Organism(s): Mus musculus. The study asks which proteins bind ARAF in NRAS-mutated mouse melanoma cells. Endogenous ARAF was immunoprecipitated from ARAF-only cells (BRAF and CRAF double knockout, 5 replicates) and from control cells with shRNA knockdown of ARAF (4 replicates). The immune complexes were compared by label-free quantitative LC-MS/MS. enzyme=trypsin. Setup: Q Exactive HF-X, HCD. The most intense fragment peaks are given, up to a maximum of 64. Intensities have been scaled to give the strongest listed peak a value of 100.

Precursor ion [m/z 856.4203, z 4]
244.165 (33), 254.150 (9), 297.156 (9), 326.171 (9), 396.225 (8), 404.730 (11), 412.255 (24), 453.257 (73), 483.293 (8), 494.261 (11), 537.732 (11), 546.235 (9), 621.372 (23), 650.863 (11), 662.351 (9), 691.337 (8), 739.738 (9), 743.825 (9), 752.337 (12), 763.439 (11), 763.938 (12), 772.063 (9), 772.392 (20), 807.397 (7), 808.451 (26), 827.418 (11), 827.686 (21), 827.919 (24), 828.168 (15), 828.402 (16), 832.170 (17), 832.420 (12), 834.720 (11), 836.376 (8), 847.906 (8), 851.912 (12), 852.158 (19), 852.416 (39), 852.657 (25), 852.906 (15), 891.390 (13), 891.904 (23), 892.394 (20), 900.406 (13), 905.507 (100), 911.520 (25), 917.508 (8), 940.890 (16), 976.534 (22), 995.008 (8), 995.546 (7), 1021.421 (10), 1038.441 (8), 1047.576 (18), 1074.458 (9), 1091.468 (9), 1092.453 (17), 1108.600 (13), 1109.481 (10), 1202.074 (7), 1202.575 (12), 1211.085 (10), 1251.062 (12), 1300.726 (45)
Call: QEQHEEEKAPEVS[+79.9663]PAQPKPGVAAPPEVAPAPK (90%)
Precursor mass error: -1.0 ppm | Source protein: Protein PRRC2C (Prrc2c, Q3TLH4) | Protein positions: 90-121
Assigned peaks: 244.17 is y2 | 254.15 is int(PGV) | 297.16 is int(PAQ) | 326.17 is int(PEV) | 396.23 is int(PGVAA) | 404.73 is y8²⁺ | 412.26 is y4 | 453.26 is y9²⁺ | 483.29 is y5 | 494.26 is int(PPEVA) | 546.24 is b9-H2O²⁺ | 650.86 is y14²⁺ | 752.34 is b13-H3PO4²⁺ | 763.44 is y16²⁺ | 763.94 is y16²⁺ iso1 | 772.06 is y23³⁺ | 772.39 is y23³⁺ iso1 | 808.45 is y8 | 836.38 is b15-H3PO4²⁺ | 851.91 is prec-H2O⁴⁺ | 852.16 is prec-NH3⁴⁺ | 852.42 is prec-NH3⁴⁺ iso1 | 900.41 is b16-H3PO4²⁺ | 905.51 is y9 | 911.52 is y19²⁺ | 940.89 is b16-NH3²⁺ | 976.53 is y10 | 995.01 is y20²⁺ | 995.55 is y21-H3PO4²⁺ | 1021.42 is b8-NH3 | 1038.44 is b8 | 1047.58 is y11 | 1091.47 is b9-H2O | 1092.45 is b9-NH3 | 1108.60 is y23-H3PO4²⁺ | 1109.48 is b9 | 1251.06 is b23-NH3²⁺ | 1300.73 is y14